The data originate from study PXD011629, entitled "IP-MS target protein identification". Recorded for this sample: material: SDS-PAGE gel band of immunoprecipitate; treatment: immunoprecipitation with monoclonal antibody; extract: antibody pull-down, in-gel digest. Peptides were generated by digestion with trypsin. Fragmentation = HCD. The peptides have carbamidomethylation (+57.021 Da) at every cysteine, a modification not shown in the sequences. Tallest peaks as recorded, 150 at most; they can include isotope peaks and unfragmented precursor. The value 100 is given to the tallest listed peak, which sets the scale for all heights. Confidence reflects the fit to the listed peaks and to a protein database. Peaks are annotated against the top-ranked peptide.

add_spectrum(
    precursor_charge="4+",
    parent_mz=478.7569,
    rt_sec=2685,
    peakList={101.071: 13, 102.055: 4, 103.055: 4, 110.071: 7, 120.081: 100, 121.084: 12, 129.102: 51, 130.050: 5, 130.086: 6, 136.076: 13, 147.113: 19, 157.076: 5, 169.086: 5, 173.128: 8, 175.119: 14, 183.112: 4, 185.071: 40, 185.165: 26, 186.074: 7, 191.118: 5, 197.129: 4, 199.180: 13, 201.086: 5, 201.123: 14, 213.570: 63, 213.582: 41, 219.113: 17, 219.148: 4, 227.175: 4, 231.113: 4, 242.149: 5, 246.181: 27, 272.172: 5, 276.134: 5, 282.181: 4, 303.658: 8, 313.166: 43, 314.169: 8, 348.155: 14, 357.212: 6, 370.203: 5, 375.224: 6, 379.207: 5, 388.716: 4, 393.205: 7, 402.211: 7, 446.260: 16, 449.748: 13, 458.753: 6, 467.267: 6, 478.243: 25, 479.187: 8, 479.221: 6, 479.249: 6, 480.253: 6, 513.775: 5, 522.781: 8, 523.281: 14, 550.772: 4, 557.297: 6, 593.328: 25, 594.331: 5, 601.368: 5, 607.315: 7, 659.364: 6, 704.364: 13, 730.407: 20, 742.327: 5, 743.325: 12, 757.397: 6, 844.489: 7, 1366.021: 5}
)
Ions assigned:
147.11  y1 +K
246.18  y2 +V
375.22  y3 +E
446.26  y4 +A
593.33  y5 +F
402.21  b7(2+)
458.75  b8(2+) +L
522.78  b9(2+) +Q
129.10  y1-H2O
130.09  y1-NH3
357.21  y3-H2O
704.36  y6-NH3
393.21  b7-H2O(2+)
449.75  b8-H2O(2+)
513.78  b9-H2O(2+)
102.06  a1
348.16  int FAE
101.07  Q immonium
110.07  H immonium
120.08  F immonium
121.08  F immonium+i
594.33  y5+i
Peptide: EKHAHSILQFQFAEVK [secure, 99%]
Modified residues: none; Elemental formula: C88H134N24O24; Share of listed intensity explained: 40%; Cleavages seen: 8 of 15; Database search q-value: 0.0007; Protein: Leucine-rich repeat flightless-interacting protein 1 (LRRFIP1, Q32MZ4); Protein positions: 223-238; Protein's organism: Homo sapiens; Precursor neutral mass: 1910.998 Da; Stretches of unproven order: E1-I7, F10-Q11